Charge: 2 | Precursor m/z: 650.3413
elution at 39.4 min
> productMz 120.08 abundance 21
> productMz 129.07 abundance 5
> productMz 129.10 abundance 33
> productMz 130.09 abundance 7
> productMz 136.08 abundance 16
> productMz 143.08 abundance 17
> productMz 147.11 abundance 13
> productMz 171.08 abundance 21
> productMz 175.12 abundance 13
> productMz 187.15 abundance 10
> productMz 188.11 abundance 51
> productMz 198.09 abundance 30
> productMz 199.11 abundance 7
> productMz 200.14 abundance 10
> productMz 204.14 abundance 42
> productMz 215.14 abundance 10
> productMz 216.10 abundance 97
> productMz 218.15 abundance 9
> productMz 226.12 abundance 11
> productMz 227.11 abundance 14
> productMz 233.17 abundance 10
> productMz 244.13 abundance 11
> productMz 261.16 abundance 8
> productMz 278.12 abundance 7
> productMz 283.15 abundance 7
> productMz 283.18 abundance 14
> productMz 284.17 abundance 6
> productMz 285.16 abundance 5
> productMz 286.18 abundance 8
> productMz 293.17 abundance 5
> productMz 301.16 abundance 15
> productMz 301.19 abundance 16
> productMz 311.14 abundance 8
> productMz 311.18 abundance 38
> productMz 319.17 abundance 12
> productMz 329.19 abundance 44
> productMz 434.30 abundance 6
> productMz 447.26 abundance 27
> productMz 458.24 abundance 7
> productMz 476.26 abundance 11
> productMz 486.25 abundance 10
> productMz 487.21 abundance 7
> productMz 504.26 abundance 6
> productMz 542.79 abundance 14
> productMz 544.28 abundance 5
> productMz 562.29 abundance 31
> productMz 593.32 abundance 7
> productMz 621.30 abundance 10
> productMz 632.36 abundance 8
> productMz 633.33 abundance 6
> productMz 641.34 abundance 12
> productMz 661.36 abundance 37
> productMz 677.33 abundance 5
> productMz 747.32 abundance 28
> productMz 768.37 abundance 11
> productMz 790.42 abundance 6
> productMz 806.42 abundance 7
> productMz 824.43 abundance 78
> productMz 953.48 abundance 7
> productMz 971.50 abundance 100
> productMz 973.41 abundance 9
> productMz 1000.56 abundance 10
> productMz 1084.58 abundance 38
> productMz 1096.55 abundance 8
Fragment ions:
mz,ion
147.11,y1 +K
204.14,y2 +G
319.17,y3 +D
447.26,y4 +K
562.29,y5 +D
661.36,y6 +V
824.43,y7 +Y
971.50,y8 +F
486.25,y8^2+
1084.58,y9 +L
542.79,y9^2+
593.32,y10^2+ +T
216.10,b2 +NT
329.19,b3 +L
476.26,b4 +F
1096.55,b9
129.10,y1-H2O
130.09,y1-NH3
301.16,y3-H2O
544.28,y5-H2O
806.42,y7-H2O
953.48,y8-H2O
198.09,b2-H2O
311.18,b3-H2O
188.11,a2
301.19,a3
641.34,parent-H2O^2+
187.15,internal TL-CO
215.14,internal TL
233.17,internal LF-CO
244.13,internal DK
261.16,internal LF
283.15,internal FY-CO
311.14,internal FY
120.08,imm F
136.08,imm Y
Peptide call: NTLFYVDKDGK (prob. 50%) or NTIFYVDKDGK (prob. 50%)

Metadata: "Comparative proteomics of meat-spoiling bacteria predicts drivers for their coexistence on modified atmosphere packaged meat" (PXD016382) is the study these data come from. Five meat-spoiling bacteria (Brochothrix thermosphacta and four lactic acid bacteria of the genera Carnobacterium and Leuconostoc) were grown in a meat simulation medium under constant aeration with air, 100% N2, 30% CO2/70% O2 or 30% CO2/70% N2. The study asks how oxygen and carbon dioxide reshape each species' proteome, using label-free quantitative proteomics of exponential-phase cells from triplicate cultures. Experimental condition: material: bacterial cells; medium: meat simulation medium; time: exponential growth phase. Protease for the digest: trypsin. Spectra were acquired by HCD fragmentation; the instrument was Q Exactive HF-X.